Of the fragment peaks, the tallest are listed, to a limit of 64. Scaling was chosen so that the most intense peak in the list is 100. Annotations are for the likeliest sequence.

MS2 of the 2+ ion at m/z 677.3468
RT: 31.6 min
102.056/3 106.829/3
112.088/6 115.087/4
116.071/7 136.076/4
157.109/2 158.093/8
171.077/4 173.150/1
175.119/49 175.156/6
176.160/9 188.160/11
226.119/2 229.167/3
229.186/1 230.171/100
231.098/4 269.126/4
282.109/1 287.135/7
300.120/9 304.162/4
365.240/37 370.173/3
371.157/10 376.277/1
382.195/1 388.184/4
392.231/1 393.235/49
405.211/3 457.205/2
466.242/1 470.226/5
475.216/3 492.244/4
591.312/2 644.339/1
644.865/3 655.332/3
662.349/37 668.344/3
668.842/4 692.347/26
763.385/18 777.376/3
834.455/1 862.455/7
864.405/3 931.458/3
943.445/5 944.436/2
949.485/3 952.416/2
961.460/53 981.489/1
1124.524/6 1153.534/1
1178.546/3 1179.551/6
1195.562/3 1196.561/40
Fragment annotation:
mz,ion
175.119,y1
304.162,y2
405.211,y3
492.244,y4
591.312,y5
662.349,y6
777.376,y7
864.405,y8
961.460,y9
393.235,b1
692.347,b4
763.385,b5
862.455,b6
949.485,b7
157.109,y1-H2O
158.093,y1-NH3
287.135,y2-NH3
388.184,y3-NH3
475.216,y4-NH3
644.339,y6-H2O
943.445,y9-H2O
944.436,y9-NH3
365.240,a1
834.455,a6
668.344,precursor-H2O 2+
231.098,int TE
282.109,int PSD-H2O
300.120,int PSD
371.157,int PSDA
470.226,int PSDAV
102.056,immonium E
112.088,immonium R-NH3
136.076,immonium Y
230.171,intact tag
668.842,precursor-H2O 2+ iso1
Candidates:
1) [TMT6plex]-YPSDAVSTER (prob. 99%)
Modified residues: a TMT 6/10/11-plex tag on the N-terminus
Elemental formula: C55[13C]4H93N14[15N]O21
Error: +1.1 ppm
Share of listed intensity explained: 78%
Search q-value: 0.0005
Organism: Oreochromis niloticus

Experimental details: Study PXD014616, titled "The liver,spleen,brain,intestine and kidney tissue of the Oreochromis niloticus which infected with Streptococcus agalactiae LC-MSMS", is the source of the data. The origin of the sample is Oreochromis niloticus niloticus. Nile tilapia were infected with a virulent Streptococcus agalactiae strain (HN016) or its attenuated passage-derived strain (YM001), alongside uninfected controls, to study how the pathogen causes acute meningitis. Host tissues were analysed by TMT-labelled quantitative proteomics with high-pH peptide fractionation. The protease used was trypsin. Instrument and fragmentation method: Q Exactive, HCD.